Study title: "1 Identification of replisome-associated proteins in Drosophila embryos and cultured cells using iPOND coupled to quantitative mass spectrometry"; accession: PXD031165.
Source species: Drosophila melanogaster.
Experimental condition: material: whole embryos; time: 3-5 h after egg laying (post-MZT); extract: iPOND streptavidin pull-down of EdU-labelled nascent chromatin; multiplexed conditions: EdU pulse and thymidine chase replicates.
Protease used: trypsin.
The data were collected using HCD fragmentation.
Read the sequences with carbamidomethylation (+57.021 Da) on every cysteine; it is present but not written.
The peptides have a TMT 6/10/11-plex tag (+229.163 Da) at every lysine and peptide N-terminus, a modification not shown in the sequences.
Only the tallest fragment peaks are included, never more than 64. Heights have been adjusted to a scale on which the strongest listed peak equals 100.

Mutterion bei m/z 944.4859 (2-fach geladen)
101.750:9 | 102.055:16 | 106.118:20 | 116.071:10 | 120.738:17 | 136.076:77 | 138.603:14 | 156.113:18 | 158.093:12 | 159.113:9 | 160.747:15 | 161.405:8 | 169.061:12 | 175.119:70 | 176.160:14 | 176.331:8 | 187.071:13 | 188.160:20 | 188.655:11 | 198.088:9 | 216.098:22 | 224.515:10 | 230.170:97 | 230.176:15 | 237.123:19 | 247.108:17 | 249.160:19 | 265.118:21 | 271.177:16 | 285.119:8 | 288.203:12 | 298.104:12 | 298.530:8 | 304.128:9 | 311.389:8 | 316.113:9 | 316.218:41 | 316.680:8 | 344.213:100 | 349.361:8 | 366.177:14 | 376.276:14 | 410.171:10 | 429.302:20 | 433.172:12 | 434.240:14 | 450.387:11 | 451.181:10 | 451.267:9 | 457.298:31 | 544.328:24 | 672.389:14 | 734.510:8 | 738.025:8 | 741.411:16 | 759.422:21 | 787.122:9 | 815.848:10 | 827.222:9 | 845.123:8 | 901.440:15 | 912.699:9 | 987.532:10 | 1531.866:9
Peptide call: NISQSVEGEYTYLR
Est. probability: 0.99
Modified residues: only the fixed ones | Theoretical neutral mass: 1886.9577 Da | Precursor error: -0.2 ppm | Matched intensity: 66% | Protein's organism: Drosophila melanogaster
Annotated peaks:
344.213 → b1
230.170 → cleaved tag
136.076 → immonium Y
175.119 → y1
316.218 → a1
457.298 → b2
544.328 → b3
216.098 → SQ internal
759.422 → b5
265.118 → YT internal
429.302 → a2
237.123 → YT-CO internal
247.108 → YT-H2O internal
102.055 → immonium E
271.177 → y2-NH3
741.411 → b5-H2O
901.440 → y7
434.240 → y3-NH3
672.389 → b4
187.071 → EG internal
158.093 → y1-NH3
169.061 → EG-H2O internal
288.203 → y2
298.104 → EGE-H2O internal
451.181 → GEYT internal
987.532 → b7
451.267 → y3
316.113 → EGE internal
198.088 → SQ-H2O internal